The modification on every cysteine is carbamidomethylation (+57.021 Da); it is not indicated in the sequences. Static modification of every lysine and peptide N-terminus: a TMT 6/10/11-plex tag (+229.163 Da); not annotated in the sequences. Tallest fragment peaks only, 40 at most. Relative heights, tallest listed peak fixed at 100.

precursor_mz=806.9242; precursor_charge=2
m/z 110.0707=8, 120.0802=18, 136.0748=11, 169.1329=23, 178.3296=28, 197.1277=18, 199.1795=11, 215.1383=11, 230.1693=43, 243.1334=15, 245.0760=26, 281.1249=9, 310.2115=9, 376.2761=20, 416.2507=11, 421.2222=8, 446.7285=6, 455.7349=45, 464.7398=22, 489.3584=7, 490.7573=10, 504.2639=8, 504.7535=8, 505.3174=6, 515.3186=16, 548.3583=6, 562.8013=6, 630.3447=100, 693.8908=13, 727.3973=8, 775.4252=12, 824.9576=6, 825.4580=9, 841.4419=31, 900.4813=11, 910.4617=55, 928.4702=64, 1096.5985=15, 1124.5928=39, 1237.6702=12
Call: WVDPNSPVLLED
Estimated confidence: 99%
Other possibilities: none
Mods: only the fixed ones; Calculated monoisotopic mass: 1611.8347 Da; Matched intensity: 65%; Bonds covered: 8 of 11; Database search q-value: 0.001; Measured neutral mass: 1611.834 Da; Order not shown by the fragments: P7-V8, L10-D12
Assigned peaks:
169.1329: PV-CO internal
197.1277: PV internal
215.1383: LE-CO internal
230.1693: intact tag
243.1334: LE internal
245.0760: y2-H2O
310.2115: PVL internal
416.2507: b1
515.3186: b2
630.3447: b3
727.3973: b4
841.4419: b5
900.4813: a6
910.4617: b6-H2O
928.4702: b6
1096.5985: a8
1124.5928: b8
1237.6702: b9

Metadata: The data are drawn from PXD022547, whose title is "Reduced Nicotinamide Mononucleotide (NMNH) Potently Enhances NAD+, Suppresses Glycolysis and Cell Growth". Material from Homo sapiens was analysed. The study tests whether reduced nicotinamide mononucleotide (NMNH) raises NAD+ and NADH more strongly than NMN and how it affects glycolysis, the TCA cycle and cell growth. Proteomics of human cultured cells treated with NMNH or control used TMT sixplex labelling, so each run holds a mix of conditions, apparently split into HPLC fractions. Sample details: material: cultured cells. The protease here was trypsin. Measured on Orbitrap Fusion Lumos (HCD).